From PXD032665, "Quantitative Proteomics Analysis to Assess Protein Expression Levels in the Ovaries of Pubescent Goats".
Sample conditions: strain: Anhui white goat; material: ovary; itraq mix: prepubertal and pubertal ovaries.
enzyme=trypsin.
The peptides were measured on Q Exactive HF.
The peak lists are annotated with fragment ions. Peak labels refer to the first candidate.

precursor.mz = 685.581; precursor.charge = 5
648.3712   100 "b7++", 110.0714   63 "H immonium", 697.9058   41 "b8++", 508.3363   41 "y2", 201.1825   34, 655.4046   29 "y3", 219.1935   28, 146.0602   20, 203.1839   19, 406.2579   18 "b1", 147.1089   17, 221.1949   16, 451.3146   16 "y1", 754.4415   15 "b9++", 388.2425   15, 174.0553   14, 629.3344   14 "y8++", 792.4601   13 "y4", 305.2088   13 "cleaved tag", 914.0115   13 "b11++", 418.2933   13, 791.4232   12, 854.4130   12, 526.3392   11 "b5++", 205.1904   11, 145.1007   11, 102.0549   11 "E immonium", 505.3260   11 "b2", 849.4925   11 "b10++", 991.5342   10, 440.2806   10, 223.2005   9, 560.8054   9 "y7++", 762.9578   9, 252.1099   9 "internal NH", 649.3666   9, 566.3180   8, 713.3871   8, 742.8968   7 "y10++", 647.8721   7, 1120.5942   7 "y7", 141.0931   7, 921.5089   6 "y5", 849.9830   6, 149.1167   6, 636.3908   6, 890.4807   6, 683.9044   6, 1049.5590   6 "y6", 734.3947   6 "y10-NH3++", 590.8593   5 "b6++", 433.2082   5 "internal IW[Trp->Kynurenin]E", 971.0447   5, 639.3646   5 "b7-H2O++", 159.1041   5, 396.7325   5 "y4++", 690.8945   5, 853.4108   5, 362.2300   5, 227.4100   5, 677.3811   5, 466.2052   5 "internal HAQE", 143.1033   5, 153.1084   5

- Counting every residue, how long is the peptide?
  Residue count: 22.

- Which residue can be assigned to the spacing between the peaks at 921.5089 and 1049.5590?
  It works out to 128.0501, which fits glutamine (Q) (residue mass 128.0586).

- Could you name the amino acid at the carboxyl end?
  That is lysine (K).

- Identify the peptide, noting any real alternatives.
  #1 [iTRAQ8plex]-TVGGK[iTRAQ8plex]EDVIW[Trp->Kynurenin]ELLNHAQEHFGK[iTRAQ8plex] (fairly confident, 90%)

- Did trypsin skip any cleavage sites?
  1 skipped, after K5.

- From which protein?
  Serotransferrin (TF, Q29443, Bos taurus), residues 278 to 299 (other genes whose proteins hold it: 3).